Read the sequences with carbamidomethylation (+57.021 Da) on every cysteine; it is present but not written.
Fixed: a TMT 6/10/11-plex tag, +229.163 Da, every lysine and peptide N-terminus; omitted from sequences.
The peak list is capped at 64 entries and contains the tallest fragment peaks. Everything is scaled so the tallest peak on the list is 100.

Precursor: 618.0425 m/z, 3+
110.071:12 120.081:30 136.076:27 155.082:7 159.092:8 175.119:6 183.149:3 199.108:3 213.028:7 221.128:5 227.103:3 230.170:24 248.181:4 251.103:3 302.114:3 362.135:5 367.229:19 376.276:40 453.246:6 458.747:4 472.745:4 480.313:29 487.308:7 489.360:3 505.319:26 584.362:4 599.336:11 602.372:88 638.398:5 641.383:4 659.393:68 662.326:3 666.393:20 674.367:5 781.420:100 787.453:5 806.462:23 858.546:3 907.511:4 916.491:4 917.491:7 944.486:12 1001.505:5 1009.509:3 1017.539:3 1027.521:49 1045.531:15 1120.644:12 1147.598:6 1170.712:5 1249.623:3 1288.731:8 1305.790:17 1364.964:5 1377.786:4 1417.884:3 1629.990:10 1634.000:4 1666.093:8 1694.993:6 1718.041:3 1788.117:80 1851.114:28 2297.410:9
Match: LKFSQIELM[Oxidation]LR
Conf.: 0.55
Other possibilities: LTASKNCLEK picked at isotope +1 (confidence 0.05); anything else (confidence 0.40)
Neutral mass: 1851.106 Da
Ion assignments (best match): 120.081: immonium F, 175.119: y1+, 230.170: tag ion, 1417.884: b8+

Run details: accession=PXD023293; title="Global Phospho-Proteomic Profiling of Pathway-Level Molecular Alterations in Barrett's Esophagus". Material from Homo sapiens was analysed. Digestion protease: trypsin. Acquisition was done on Q Exactive HF-X. Processing: isotope clusters collapsed and converted to charge 1; other peaks left as measured.